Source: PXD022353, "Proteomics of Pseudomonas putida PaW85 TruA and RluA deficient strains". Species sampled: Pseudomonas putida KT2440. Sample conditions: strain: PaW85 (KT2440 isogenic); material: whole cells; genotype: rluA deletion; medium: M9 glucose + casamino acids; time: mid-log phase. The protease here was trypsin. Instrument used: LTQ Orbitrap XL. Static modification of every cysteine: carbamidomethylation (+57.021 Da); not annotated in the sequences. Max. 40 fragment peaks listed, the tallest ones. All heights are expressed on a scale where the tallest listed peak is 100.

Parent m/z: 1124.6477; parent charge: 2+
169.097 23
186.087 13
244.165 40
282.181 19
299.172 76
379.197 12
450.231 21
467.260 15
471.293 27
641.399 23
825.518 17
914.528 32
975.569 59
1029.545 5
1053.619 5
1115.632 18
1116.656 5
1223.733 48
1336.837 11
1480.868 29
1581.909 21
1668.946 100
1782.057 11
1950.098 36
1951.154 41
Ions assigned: 244.165 -> y2, 471.293 -> y5, 641.399 -> y7, 825.518 -> y9, 1053.619 -> y11, 1223.733 -> y13, 1336.837 -> y14, 1480.868 -> y16, 1581.909 -> y17, 1668.946 -> y18, 1782.057 -> y19, 1950.098 -> y21, 975.569 -> y21(2+), 186.087 -> b2, 299.172 -> b3, 467.260 -> b5, 379.197 -> b4-NH3, 450.231 -> b5-NH3, 1115.632 -> prec-H2O(2+), 169.097 -> int PA, 282.181 -> int IPA
Interpretation: QGIPAISTGSLGLDIALGIGGLPK [99%]
Modified residues: none | Molecular formula: C101H174N26O31 | Monoisotopic mass: 2247.2838 Da | Precursor mass error: -1.3 ppm | Share of listed intensity explained: 88% | Bond coverage: 13 of 23 | Neutral mass: 2247.281 Da